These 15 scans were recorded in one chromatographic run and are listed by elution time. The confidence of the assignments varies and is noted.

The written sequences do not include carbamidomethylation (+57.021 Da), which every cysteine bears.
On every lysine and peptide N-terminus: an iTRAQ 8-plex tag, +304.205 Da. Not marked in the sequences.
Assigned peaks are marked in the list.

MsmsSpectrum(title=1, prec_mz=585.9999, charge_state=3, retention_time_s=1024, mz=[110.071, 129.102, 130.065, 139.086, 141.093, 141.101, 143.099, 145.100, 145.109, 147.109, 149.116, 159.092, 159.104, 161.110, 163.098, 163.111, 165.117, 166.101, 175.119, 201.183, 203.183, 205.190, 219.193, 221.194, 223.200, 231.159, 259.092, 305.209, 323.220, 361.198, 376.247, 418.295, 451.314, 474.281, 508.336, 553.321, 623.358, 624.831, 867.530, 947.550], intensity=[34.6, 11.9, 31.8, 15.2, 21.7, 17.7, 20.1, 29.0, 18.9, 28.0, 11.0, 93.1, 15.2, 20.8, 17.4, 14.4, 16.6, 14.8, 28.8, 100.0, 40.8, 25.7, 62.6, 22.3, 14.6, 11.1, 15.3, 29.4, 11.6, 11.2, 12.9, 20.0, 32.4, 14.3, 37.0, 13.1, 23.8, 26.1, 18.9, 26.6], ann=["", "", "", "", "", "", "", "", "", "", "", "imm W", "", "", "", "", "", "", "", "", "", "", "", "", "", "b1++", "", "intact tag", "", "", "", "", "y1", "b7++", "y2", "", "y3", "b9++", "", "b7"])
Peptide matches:
#1 RVSVSGGWDGK (moderate)

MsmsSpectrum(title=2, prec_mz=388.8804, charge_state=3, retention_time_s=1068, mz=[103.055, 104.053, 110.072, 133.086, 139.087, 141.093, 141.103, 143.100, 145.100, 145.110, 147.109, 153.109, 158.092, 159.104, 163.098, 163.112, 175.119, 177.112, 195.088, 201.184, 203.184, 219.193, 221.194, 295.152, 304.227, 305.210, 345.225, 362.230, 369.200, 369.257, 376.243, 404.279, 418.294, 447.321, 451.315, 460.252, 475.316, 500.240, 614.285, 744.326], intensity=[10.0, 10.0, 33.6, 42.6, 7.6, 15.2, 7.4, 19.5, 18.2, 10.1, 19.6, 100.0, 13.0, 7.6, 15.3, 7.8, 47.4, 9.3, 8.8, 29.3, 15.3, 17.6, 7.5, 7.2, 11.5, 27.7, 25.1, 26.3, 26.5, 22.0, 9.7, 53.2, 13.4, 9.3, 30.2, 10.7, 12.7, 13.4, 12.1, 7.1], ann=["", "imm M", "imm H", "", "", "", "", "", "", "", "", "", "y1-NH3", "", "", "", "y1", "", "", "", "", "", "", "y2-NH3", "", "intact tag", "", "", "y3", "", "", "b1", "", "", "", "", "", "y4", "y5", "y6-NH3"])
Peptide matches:
#1 VFNMGHR (strong)

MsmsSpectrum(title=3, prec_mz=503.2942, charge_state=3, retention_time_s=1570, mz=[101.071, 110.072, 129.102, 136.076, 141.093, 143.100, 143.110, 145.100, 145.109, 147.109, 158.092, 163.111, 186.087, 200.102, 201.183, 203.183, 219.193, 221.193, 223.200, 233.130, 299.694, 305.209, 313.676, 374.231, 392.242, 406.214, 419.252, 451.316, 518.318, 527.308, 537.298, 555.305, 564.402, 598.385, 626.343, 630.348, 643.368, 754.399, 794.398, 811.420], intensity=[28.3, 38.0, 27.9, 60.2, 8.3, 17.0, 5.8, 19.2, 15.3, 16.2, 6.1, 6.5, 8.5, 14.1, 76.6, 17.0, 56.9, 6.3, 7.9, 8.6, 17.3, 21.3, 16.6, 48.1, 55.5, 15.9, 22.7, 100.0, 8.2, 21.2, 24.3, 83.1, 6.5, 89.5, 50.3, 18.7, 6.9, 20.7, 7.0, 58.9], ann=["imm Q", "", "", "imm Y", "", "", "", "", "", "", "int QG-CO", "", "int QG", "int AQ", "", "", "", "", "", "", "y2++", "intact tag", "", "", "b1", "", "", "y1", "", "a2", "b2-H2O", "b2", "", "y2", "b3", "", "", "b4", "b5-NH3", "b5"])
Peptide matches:
#1 SYAQGVFK (very strong)

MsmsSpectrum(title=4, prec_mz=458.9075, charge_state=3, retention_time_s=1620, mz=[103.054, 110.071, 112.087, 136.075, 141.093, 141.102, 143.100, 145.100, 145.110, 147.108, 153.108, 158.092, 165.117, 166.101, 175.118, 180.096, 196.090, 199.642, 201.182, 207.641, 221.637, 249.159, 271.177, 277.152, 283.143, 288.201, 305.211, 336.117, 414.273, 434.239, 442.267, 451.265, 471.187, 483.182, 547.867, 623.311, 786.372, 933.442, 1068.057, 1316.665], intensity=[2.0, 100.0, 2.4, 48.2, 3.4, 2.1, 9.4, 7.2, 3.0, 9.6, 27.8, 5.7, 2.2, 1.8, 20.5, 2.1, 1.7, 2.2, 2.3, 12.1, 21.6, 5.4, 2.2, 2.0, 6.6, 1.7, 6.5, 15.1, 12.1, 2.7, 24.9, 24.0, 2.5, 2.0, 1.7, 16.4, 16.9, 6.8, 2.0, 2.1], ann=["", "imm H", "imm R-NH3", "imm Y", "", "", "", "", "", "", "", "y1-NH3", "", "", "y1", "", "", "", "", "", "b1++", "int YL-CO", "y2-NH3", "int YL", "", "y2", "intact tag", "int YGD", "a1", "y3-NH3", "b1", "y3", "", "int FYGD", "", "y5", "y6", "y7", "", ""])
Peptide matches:
#1 HFYGDYLR (strong)

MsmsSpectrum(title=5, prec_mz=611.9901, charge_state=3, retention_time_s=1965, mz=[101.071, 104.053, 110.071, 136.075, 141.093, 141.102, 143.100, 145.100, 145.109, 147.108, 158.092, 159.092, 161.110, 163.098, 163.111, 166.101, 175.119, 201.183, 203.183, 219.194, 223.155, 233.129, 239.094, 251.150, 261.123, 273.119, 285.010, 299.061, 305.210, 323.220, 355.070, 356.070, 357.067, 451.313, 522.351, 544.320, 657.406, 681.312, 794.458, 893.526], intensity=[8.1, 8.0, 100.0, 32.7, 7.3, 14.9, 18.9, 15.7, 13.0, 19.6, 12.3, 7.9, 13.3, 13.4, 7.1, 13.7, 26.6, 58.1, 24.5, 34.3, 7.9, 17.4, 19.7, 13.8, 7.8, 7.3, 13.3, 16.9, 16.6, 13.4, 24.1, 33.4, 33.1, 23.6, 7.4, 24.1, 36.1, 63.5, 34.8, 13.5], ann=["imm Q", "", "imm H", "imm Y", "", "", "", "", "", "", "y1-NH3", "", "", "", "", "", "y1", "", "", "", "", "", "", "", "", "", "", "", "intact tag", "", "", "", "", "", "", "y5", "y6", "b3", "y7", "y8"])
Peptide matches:
#1 TCDPYVHIQLGAR (strong)

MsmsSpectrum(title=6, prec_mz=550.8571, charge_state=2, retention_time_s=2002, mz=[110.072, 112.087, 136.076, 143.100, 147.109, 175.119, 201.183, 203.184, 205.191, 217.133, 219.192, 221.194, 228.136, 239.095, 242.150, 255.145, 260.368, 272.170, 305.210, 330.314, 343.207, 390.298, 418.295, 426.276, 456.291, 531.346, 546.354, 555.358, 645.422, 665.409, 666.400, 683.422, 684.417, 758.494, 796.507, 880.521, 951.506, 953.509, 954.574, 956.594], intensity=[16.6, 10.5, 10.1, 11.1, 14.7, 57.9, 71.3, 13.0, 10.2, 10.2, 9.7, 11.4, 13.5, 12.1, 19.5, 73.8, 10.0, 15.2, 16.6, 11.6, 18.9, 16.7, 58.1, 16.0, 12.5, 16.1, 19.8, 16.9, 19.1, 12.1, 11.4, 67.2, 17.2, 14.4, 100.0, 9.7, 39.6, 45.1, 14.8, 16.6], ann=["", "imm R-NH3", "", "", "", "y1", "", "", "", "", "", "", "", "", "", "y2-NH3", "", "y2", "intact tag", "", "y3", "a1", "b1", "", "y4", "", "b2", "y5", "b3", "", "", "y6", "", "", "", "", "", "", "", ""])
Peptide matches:
#1 IQVLAPR (strong)

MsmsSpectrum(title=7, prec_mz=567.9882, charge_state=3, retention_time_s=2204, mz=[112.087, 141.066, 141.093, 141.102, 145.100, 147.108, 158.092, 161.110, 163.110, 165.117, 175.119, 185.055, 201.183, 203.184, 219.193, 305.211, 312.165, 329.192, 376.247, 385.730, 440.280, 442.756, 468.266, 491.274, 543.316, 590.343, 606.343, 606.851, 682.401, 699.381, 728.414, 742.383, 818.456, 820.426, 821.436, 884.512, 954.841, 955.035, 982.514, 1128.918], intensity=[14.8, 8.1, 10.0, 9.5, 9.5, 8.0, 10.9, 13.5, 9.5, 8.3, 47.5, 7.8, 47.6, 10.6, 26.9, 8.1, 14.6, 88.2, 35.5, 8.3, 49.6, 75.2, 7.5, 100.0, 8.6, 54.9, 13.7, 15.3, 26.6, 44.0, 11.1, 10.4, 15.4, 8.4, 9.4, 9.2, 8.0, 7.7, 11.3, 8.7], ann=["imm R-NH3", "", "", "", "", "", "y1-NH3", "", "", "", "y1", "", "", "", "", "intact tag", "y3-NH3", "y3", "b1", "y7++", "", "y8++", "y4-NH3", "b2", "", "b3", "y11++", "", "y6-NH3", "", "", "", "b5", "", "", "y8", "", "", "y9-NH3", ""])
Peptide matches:
#1 ADVLDNALTRPGR (strong)

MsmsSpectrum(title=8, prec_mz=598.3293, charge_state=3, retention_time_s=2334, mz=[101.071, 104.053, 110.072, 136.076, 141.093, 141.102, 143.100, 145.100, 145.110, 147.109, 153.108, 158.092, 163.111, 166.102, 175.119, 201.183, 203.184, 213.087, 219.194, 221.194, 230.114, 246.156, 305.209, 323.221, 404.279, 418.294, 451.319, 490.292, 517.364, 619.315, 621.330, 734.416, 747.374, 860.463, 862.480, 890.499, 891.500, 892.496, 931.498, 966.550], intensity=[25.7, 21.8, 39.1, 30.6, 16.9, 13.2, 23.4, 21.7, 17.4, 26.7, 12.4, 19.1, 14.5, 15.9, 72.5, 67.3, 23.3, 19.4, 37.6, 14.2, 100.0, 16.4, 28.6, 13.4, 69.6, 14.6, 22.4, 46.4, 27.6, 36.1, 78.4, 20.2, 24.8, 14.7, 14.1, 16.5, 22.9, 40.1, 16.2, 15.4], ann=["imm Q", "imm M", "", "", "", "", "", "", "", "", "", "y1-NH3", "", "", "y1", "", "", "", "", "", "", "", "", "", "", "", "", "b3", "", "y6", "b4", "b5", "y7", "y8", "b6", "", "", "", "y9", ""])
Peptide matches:
#1 GGAMIQALQGQTGTR (strong)

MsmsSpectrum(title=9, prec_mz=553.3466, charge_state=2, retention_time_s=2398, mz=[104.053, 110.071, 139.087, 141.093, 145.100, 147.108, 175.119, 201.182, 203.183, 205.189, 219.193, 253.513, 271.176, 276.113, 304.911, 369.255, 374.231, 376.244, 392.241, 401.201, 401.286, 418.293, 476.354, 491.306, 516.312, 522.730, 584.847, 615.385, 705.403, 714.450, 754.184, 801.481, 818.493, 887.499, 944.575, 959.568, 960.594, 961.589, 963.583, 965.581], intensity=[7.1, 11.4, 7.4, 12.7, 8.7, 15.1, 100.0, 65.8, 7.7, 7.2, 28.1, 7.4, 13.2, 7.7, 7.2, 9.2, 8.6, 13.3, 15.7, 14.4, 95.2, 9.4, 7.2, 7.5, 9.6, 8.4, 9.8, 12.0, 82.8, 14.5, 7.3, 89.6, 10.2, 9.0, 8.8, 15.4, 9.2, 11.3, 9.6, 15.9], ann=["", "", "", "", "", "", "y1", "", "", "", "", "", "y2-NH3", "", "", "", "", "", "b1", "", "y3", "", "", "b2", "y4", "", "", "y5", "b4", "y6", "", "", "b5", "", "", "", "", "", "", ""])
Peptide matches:
#1 SVVDILR (strong)

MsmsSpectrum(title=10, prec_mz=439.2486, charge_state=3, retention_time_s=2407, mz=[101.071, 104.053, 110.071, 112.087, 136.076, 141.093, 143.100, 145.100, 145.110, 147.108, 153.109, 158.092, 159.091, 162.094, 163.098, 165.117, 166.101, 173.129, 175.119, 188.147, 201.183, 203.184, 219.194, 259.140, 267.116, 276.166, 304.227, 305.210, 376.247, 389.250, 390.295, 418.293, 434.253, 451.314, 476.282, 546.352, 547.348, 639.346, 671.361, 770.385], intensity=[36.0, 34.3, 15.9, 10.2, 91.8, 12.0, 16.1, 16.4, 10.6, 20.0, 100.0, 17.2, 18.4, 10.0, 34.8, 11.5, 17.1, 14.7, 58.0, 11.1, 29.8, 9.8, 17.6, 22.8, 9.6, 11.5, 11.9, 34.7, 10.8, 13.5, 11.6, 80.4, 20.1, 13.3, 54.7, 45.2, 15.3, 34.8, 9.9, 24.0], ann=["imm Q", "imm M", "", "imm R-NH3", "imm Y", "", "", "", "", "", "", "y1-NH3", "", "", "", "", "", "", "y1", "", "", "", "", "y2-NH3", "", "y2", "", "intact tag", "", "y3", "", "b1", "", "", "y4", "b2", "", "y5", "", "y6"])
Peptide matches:
#1 LQMYSLTR (very strong)

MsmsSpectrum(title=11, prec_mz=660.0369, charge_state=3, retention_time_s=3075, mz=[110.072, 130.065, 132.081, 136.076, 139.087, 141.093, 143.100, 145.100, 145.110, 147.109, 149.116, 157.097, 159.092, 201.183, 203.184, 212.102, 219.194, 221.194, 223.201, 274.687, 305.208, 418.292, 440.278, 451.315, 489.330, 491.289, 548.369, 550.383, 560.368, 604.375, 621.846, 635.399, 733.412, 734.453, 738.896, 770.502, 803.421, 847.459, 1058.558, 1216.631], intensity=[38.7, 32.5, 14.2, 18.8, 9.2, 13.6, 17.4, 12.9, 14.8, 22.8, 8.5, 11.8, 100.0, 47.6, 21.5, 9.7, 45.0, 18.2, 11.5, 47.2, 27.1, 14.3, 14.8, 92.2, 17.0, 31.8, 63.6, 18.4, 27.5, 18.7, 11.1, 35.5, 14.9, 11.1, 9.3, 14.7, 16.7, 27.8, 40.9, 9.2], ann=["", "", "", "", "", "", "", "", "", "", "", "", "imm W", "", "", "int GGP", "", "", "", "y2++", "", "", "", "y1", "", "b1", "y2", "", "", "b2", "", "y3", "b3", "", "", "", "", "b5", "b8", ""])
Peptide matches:
#1 WIEGGPGGWVSPK (very strong)

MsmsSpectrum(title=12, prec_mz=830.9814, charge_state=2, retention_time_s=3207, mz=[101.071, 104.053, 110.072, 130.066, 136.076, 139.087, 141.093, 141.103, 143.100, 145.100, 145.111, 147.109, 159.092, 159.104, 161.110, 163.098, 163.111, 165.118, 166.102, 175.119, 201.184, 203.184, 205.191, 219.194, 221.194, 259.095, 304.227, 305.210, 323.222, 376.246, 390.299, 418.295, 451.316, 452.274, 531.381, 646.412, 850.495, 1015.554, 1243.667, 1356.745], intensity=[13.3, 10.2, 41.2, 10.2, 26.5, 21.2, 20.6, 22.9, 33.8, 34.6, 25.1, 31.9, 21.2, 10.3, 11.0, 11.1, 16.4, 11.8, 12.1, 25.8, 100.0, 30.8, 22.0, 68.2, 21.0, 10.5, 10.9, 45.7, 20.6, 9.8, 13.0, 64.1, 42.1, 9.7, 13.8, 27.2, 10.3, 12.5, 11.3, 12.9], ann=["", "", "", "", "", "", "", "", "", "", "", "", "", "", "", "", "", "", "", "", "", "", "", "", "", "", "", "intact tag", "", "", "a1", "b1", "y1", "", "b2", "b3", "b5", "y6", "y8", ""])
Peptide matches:
#1 IIDFGLSCK (moderate)

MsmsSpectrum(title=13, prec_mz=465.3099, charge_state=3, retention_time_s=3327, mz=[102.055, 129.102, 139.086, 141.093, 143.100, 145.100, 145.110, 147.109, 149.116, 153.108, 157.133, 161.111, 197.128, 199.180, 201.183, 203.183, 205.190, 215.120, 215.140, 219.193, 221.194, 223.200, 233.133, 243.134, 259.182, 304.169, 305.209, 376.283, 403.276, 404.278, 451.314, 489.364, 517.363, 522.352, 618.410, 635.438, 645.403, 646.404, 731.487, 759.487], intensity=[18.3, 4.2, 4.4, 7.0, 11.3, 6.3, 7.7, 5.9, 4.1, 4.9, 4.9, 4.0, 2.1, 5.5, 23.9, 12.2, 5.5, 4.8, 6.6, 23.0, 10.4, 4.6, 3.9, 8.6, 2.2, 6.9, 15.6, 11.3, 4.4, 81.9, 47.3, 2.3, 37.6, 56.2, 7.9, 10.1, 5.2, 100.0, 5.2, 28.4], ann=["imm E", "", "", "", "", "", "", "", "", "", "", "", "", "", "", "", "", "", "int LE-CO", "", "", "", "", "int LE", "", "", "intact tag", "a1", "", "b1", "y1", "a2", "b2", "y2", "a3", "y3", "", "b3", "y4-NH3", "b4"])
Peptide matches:
#1 VLELLAK (weak)
#2 VIEILAK (weak)

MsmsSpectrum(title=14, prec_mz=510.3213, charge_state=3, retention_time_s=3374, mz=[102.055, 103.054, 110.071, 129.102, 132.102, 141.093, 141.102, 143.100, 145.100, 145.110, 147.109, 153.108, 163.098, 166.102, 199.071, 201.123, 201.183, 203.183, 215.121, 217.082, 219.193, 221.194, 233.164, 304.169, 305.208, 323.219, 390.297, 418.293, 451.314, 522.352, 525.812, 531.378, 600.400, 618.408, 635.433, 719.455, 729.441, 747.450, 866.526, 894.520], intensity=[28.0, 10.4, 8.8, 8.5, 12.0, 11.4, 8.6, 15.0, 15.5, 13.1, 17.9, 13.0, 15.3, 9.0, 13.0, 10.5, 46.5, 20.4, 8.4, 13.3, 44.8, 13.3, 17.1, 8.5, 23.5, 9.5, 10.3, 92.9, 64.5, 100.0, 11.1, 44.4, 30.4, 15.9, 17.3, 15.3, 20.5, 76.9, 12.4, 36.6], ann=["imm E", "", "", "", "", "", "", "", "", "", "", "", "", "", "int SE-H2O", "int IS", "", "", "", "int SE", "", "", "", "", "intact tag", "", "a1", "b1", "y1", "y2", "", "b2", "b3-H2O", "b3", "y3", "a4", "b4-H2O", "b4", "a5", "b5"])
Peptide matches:
#1 LISEFIAK (very strong)

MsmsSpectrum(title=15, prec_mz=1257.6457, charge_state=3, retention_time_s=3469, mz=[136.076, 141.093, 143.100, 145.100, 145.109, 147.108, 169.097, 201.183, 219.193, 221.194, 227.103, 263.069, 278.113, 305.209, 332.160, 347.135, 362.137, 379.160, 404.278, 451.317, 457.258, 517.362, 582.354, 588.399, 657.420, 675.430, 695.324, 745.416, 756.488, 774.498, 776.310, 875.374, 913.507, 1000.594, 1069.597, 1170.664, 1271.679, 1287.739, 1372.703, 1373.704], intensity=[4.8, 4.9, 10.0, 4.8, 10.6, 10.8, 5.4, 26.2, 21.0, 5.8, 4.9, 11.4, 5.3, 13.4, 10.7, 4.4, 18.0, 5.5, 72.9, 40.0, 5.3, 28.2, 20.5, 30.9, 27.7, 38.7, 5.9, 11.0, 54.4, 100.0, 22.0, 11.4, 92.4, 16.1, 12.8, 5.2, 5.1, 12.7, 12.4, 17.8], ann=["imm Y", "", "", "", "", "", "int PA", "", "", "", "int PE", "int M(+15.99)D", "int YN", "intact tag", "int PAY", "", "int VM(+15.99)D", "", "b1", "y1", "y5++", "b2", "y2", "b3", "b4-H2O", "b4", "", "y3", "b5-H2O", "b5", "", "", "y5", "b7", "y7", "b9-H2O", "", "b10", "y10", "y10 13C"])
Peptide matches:
#1 VIASVPESTVM(+15.99)DVYNSVSSITDSGVPAYMK (strong)

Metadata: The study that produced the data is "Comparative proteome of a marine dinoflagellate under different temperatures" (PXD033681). Origin (species): Prorocentrum donghaiense. The study asks how temperature changes the proteome of the marine dinoflagellate Prorocentrum donghaiense. Cultures were acclimated semi-continuously at 19, 22, 25 and 28 °C, and two biological replicates per temperature were combined in one iTRAQ 8-plex set that was fractionated before LC-MS/MS. Enzyme used for proteolysis: trypsin. Fragmentation by HCD; spectra measured on Q Exactive.